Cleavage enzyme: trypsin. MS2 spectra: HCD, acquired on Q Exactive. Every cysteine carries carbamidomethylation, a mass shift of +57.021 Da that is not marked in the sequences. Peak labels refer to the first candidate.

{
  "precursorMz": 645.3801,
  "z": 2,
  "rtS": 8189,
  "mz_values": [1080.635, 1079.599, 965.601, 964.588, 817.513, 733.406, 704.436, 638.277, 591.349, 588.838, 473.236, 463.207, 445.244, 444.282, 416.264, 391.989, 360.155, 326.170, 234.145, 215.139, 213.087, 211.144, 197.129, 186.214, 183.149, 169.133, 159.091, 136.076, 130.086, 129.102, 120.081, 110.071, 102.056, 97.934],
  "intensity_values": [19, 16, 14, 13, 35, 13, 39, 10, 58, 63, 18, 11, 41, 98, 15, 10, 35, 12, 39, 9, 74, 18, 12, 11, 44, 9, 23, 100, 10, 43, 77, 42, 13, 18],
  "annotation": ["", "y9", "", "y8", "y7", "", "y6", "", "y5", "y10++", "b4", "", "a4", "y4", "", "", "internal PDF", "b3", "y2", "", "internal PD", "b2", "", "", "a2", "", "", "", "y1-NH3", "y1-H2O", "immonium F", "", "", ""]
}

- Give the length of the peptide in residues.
  11 amino acid residues.

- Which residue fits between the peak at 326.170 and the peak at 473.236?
  For a gap of 147.066, the match is phenylalanine (F), with residue mass 147.068.

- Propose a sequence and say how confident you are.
  LPDFLLFPLSK
Probability: 99%

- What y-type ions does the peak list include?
  y2, y4, y5, y6, y7, y8, y9 and y10.